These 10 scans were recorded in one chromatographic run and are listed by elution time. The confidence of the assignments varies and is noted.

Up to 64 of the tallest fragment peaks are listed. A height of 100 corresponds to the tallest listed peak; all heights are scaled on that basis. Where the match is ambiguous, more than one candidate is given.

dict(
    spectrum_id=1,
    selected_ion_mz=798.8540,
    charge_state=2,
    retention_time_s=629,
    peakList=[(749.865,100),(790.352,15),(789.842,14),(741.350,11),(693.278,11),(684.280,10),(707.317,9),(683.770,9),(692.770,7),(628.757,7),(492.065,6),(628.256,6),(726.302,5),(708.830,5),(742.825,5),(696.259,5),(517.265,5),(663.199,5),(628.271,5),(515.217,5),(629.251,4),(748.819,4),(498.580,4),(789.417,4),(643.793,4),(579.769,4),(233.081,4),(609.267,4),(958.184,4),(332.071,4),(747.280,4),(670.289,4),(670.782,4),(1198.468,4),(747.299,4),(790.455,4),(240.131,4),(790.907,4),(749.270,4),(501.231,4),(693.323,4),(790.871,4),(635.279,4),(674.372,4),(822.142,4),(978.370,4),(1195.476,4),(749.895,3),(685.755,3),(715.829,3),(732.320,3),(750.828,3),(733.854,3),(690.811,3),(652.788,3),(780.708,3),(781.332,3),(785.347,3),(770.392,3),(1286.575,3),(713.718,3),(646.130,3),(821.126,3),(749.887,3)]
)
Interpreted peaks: prec-H3PO4++ 749.865, prec-NH3++ 790.352, prec-H2O++ 789.842, y11++ iso1 693.278, y11-H2O++ 683.770, y11++ 692.770, y10++ iso1 628.757, y10++ 628.256, y4+ 517.265, y11-H3PO4++ 643.793, y9+ 1198.468, y12-H3PO4++ 693.323, y6-NH3+ 770.392, y11-H3PO4+ 1286.575
Top candidate: LVEGES[Phospho]DNRNQQK
Confidence: strong
Calculated mass: 1595.6941 Da
Error: -0.4 ppm
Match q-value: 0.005
Observed mass: 1595.693 Da

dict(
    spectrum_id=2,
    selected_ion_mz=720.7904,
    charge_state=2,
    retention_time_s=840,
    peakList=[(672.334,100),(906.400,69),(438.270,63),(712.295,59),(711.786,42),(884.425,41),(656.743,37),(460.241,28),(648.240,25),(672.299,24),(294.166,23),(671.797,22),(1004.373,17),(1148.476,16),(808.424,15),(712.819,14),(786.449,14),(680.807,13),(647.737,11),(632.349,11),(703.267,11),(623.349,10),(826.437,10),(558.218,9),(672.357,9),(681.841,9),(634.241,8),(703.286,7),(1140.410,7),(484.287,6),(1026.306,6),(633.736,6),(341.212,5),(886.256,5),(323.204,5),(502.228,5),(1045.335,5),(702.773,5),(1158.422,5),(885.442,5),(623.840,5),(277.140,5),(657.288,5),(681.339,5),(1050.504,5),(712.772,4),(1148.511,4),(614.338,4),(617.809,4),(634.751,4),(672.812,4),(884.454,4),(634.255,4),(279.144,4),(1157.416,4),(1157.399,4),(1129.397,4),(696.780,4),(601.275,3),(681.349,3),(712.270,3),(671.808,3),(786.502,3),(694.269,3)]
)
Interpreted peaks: prec-H2O++ 711.786, prec-H3PO4++ iso1 672.299, prec-H3PO4++ 671.797, b10++ 647.737, y4+ 484.287, b8-H2O+ 1026.306, b6+ 886.256, prec-NH3++ iso1 712.772, b9+ 1157.399, prec-NH3++ 712.270
Top candidate: GREY[Phospho]GY[Phospho]ASLHK
Confidence: strong
Calculated mass: 1439.5636 Da
Error: +1.8 ppm
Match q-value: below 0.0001
Observed mass: 1439.566 Da

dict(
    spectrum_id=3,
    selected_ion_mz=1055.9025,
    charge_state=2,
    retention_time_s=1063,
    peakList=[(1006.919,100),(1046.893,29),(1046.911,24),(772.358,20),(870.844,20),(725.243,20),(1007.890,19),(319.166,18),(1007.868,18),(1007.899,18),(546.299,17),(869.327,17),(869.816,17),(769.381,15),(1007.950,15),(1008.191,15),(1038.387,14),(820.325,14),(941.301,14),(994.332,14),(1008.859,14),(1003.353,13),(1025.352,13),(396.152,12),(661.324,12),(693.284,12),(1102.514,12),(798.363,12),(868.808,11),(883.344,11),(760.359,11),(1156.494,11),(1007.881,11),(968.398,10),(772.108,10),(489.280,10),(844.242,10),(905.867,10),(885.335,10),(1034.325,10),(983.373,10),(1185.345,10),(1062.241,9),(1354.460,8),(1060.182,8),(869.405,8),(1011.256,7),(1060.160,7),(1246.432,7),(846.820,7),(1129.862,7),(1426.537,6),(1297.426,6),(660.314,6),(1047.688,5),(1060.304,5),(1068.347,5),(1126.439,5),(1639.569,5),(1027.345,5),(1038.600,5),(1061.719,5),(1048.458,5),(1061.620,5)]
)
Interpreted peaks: prec-H3PO4++ 1006.919, prec-H2O++ 1046.893, y6+ 546.299, y7+ 661.324, b9-H2O+ 798.363, y17++ 868.808, y5+ 489.280, y9+ 885.335, b10+ 983.373, y16+ 1639.569
Top candidate: SVSTPSEAGS[Phospho]QDS[Phospho]GDGAVGSR
Confidence: weak
Alternatives: SVSTPS[Phospho]EAGSQDS[Phospho]GDGAVGSR - very weak; SVSTPS[Phospho]EAGS[Phospho]QDSGDGAVGSR - very weak
Observed mass: 2109.790 Da

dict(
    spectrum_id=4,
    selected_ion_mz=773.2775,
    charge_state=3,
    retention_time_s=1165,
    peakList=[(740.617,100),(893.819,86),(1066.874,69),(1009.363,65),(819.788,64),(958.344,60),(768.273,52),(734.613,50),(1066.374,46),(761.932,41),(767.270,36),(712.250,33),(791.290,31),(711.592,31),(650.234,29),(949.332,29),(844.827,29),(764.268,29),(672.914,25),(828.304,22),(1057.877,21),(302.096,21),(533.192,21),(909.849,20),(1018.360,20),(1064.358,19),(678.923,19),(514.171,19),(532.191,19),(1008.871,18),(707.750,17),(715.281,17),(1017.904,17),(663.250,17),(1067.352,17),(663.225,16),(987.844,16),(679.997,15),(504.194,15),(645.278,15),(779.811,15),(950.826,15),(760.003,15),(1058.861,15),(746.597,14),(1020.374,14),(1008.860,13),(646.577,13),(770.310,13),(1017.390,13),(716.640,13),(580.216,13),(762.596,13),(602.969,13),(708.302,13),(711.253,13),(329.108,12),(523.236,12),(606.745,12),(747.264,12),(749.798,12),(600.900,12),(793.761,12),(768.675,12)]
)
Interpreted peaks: prec-H3PO4+++ 740.617, y14++ 893.819, y17++ iso1 1066.874, y13-NH3++ 819.788, y15++ 958.344, y17++ 1066.374, prec-H2O+++ 767.270, b7+ 791.290, y17+++ iso1 711.592, b16++ 949.332, y14-H3PO4++ 844.827, y12++ 764.268, y16+++ 672.914, y13++ 828.304, y17-NH3++ 1057.877, b3+ 302.096, y8+ 1064.358, b5-H2O+ 514.171, b5+ 532.191, y12-H3PO4++ 715.281, b6+ 663.225, a5+ 504.194, y5+ 645.278, b9+ 1020.374, y16++ 1008.860, y17-H3PO4++ 1017.390, y17+++ 711.253
Top candidate: GEDTEMQNDSFHS[Phospho]DSHMDR
Confidence: strong
Alternatives: GEDTEMQNDS[Phospho]FHSDSHMDR - very weak
Calculated mass: 2316.8049 Da
Error: +2.5 ppm
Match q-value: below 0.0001
Observed mass: 2316.811 Da

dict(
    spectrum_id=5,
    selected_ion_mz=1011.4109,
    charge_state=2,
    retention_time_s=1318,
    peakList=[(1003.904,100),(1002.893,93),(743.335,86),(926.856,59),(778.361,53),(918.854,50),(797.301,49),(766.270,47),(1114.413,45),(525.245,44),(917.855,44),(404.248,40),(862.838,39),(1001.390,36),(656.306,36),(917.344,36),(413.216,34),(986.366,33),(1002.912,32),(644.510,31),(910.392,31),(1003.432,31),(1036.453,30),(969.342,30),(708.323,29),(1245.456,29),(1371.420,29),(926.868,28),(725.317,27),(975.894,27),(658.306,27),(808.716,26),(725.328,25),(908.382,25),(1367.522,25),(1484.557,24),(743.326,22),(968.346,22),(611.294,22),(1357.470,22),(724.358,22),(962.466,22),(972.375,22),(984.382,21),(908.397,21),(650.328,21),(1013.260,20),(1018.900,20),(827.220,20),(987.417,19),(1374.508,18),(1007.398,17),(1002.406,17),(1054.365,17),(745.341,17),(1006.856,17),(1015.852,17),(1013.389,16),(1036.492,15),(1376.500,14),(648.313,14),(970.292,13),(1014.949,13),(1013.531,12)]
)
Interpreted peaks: prec-NH3++ 1002.893, b7+ 743.335, b9+ 1114.413, y15-NH3++ 917.855, y4+ 404.248, b6+ 656.306, y15-H2O++ 917.344, b4+ 413.216, b8+ 986.366, prec-H2O++ iso1 1002.912, y9+ 1036.453, b8-NH3+ 969.342, b10+ 1245.456, b7-H2O+ 725.317, y16++ 975.894, b8-H2O+ 968.346, b11-NH3+ 1357.470, y8+ 908.397, b11+ 1374.508, prec-H2O++ 1002.406, y6+ 648.313
Top candidate: AVQNENSY[Phospho]QMEEDGSLK
Confidence: very strong
Calculated mass: 2020.8085 Da
Error: -0.6 ppm
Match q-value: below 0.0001
Observed mass: 2020.807 Da

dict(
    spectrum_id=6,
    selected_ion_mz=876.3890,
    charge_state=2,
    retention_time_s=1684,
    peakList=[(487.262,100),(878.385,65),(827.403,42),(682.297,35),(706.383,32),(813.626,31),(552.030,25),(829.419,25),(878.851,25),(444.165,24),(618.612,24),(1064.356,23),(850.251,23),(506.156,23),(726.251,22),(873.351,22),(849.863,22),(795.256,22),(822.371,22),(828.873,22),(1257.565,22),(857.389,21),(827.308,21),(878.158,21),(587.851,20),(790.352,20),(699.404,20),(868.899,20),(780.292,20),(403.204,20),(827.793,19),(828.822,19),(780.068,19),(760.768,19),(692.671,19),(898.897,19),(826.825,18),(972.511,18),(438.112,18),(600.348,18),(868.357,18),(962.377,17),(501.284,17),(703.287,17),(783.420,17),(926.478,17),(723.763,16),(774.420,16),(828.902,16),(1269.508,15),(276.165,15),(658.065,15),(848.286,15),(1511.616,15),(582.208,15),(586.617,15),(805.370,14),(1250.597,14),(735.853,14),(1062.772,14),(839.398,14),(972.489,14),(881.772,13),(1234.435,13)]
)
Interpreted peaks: prec-H3PO4++ 827.403, b6-H3PO4+ 682.297, y9+ 972.511, b12++ 703.287, y7+ 774.420, y2+ 276.165, b11-H3PO4+ 1250.597
Top candidate: Y[Phospho]GGLKT[Phospho]PTQLEGATR
Confidence: strong
Calculated mass: 1750.7692 Da
Error: -3.3 ppm
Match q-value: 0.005
Observed mass: 1750.763 Da

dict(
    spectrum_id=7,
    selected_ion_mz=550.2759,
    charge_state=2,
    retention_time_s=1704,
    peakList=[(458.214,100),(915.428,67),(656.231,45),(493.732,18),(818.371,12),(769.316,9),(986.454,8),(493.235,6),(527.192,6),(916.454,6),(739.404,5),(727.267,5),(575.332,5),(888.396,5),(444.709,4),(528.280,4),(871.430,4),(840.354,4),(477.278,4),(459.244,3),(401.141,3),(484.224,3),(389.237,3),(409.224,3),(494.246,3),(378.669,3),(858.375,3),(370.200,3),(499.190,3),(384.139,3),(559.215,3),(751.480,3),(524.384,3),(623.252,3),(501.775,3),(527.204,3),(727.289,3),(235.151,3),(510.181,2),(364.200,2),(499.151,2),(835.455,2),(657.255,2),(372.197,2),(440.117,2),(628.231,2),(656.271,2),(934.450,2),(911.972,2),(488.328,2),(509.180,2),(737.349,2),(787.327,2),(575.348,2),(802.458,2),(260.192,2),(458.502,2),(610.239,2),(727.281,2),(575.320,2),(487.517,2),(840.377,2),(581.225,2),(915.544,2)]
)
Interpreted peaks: y7++ 458.214, y7+ 915.428, internal PY[Phospho]SVE 656.231, y8++ 493.732, y6+ 818.371, internal PY[Phospho]SVEI 769.316, y8+ 986.454, internal PY[Phospho]SV 527.192, y5+ 575.332, b7+ 840.354, y3+ 389.237, y2+ 260.192
Top candidate: IAPY[Phospho]SVEIK
Confidence: very strong
Calculated mass: 1098.5362 Da
Error: +0.9 ppm
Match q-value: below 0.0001
Observed mass: 1098.537 Da

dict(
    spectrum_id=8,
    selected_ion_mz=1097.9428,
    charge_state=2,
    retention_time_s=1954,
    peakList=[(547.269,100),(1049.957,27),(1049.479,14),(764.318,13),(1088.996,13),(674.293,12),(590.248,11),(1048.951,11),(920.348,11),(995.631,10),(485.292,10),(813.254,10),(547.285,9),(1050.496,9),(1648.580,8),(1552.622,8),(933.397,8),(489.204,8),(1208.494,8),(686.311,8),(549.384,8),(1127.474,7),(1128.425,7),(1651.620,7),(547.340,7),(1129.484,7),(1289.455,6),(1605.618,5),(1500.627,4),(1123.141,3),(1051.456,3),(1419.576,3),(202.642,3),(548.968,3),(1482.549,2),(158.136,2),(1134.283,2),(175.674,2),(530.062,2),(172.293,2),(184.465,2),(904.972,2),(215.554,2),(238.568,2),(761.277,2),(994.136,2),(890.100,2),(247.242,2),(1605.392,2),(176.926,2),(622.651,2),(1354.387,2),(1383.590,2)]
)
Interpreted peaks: y5+ 547.269, b5+ 590.248, prec-H3PO4++ 1048.951, b8+ 920.348, b14+ 1648.580, b4+ 489.204, y10+ 1128.425, y14+ 1605.618
Top candidate: MDIETNDTFS[Phospho]DEAVPESSK
Confidence: strong
Calculated mass: 2193.8661 Da
Error: +2.3 ppm
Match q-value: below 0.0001
Observed mass: 2193.871 Da

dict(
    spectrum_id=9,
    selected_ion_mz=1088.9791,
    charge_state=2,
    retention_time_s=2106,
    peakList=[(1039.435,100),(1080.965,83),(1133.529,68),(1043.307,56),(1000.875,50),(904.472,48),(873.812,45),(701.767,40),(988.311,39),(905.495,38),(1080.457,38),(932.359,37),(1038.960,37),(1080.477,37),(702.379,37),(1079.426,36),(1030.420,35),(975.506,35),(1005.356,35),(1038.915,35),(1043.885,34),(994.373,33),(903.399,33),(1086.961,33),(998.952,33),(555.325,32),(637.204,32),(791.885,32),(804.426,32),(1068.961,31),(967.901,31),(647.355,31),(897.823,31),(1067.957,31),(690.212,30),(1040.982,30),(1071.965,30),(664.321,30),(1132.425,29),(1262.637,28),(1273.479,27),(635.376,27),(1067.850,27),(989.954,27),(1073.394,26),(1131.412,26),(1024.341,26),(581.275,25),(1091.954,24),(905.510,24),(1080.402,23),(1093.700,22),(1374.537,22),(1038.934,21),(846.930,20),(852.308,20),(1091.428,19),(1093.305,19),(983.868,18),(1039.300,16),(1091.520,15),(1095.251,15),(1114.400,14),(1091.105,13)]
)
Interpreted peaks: y9+ 904.472, prec-NH3++ 1080.477, y7+ 702.379, y10+ 975.506, b6-NH3+ 637.204, b10+ iso1 1132.425, b12+ 1273.479, b10+ 1131.412, b13+ 1374.537, b10-NH3+ 1114.400
Top candidate: GPNAAY[Phospho]DFSQAATTGELAANK
Confidence: strong
Alternatives: GPNAAYDFS[Phospho]QAATTGELAANK - very weak
Calculated mass: 2175.9474 Da
Error: -1.7 ppm
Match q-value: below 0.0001
Observed mass: 2175.944 Da

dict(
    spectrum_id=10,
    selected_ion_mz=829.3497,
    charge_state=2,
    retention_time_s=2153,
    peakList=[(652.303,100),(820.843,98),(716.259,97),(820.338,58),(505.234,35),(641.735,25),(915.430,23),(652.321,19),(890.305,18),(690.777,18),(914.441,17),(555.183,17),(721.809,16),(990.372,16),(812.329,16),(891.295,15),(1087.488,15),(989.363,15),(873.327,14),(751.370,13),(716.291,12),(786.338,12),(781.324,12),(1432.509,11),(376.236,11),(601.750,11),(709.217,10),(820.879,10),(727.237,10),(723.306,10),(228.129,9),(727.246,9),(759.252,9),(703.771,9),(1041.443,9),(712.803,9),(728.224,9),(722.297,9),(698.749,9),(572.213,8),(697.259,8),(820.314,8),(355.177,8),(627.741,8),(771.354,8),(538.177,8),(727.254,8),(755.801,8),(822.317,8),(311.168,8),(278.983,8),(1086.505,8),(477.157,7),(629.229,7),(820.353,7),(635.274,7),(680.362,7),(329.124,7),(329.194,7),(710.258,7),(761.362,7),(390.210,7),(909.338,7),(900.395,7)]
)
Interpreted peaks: y5+ 652.303, prec-NH3++ 820.843, prec-H2O++ 820.338, y4+ 505.234, b7-NH3+ 890.305, y7+ 914.441, b4-NH3+ 555.183, y11++ 721.809, b8-NH3+ iso1 990.372, b8-NH3+ 989.363, y6+ 751.370, b6-NH3+ 727.237, y11-H2O++ 712.803, b4+ 572.213, b3-H2O+ 311.168, y9+ 1086.505, b5+ 629.229, y5-NH3+ 635.274, y3+ 390.210
Top candidate: QSLY[Phospho]GDYVFDTNR
Confidence: very strong
Calculated mass: 1656.6821 Da
Error: +1.6 ppm
Observed mass: 1656.685 Da

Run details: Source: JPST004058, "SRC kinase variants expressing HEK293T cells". Biological source: Homo sapiens. Recorded for this sample: strain: HEK293T; material: cell lysate; extract: TiO2 phosphopeptide enrichment. The proteins underwent trypsin digestion.